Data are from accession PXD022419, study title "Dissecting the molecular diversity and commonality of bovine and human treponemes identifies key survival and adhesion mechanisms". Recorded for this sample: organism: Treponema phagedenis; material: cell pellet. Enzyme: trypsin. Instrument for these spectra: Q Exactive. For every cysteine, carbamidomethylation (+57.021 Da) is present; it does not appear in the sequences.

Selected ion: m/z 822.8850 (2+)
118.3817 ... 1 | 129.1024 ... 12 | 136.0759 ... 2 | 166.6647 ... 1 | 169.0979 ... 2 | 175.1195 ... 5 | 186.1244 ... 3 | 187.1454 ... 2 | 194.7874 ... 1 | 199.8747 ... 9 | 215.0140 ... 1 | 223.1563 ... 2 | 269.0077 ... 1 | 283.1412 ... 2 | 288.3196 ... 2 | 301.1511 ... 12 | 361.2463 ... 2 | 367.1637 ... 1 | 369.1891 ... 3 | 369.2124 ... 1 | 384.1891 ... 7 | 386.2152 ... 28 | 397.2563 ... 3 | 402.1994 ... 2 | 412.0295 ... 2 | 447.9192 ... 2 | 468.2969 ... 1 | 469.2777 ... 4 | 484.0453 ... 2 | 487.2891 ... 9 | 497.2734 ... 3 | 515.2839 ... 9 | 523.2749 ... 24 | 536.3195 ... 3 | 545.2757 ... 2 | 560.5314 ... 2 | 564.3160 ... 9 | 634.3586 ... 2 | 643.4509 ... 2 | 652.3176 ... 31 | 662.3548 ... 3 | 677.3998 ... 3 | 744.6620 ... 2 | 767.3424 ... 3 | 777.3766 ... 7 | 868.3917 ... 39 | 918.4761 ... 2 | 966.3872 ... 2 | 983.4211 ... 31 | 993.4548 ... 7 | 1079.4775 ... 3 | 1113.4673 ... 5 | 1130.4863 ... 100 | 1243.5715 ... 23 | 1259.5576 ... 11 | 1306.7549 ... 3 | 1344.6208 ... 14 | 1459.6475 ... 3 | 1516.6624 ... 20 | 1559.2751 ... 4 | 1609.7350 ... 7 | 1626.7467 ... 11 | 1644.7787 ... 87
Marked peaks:
y1	175.1195
y3	386.2152
y4	523.2749
y5	652.3176
y6	767.3424
y7	868.3917
y8	983.4211
y9	1130.4863
y10	1243.5715
y11	1344.6208
y12	1459.6475
y13	1516.6624
b2	186.1244
b3	301.1511
b4	402.1994
b5	515.2839
b6	662.3548
b7	777.3766
b9	993.4548
b11	1259.5576
y3-NH3	369.1891
y8-NH3	966.3872
y9-NH3	1113.4673
b2-NH3	169.0979
b3-H2O	283.1412
b4-H2O	384.1891
b5-H2O	497.2734
a5	487.2891
a6	634.3586
Peptide call: KGDTIFDTDEHPNR
Reliability: almost certain, 99%
Could also be: none found
Calculated monoisotopic mass: 1643.7540 Da
Precursor error: +0.9 ppm
Intensity explained: 68%
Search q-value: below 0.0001
Source protein: Acetyl-CoA C-acetyltransferase (atoB, A0A0B7GYD1)
Position in protein: 211-224
Residues whose order the peaks leave open: P12-N13